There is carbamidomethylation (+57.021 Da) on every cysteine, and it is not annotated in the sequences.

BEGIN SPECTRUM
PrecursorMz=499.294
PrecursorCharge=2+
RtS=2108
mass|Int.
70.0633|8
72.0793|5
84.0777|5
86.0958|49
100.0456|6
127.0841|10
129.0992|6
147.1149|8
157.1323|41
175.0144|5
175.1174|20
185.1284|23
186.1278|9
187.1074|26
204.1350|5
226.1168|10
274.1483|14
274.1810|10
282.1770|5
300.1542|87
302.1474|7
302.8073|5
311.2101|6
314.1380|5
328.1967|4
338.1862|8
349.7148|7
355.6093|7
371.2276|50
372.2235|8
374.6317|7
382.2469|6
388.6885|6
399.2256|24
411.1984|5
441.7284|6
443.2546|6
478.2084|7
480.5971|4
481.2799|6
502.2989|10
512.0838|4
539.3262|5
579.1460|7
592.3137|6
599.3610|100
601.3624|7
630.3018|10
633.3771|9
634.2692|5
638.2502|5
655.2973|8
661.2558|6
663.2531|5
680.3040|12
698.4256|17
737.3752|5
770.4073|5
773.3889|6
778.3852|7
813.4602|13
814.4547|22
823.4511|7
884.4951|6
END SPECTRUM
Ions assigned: 70.0633: P immonium, 72.0793: V immonium, 86.0958: L/I immonium, 157.1323: a2, 175.1174: y1, 185.1284: b2, 300.1542: b3, 328.1967: GK(+43.01)V internal, 349.7148: y6²⁺, 371.2276: a4, 399.2256: b4, 599.3610: y5, 698.4256: y6, 813.4602: y7, 823.4511: b8, 884.4951: y8
Proposed peptide: LADVPGK(+43.01)VR [very likely]
Molecular formula: C43H76N14O13
Theoretical neutral mass: 996.5716 Da
Share of listed intensity explained: 56%
Bonds covered: 5 of 8
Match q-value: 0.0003
Source protein: proline dehydrogenase (yusM, I3R3V4)
Precursor neutral mass: 996.573 Da

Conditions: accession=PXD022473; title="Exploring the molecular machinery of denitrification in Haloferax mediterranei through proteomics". This sample is of Haloferax mediterranei ATCC 33500 origin. Membrane pellet solubilised with Triton X-100, enriched by DEAE-Sepharose then Q-Sepharose; TCA precipitation, reduction, alkylation, trypsin in-solution digestion, C18 desalting; Agilent 1290 LC with AdvanceBio peptide mapping column, 6550 QTOF, positive ESI, Auto MS/MS top 20. The sample: strain: R-4 (ATCC 33500); material: membrane fraction (detergent micelles); genotype: wild type; treatment: anaerobic with 50 mM nitrate (denitrifying); time: 6 days anaerobic incubation; medium: 20% salt water with 0.5% yeast extract; extract: Triton X-100 solubilised membrane proteins; method: reversed-phase peptide LC, positive ESI QTOF, Auto MS/MS. Digestion protease: trypsin. Fragmentation method: CID.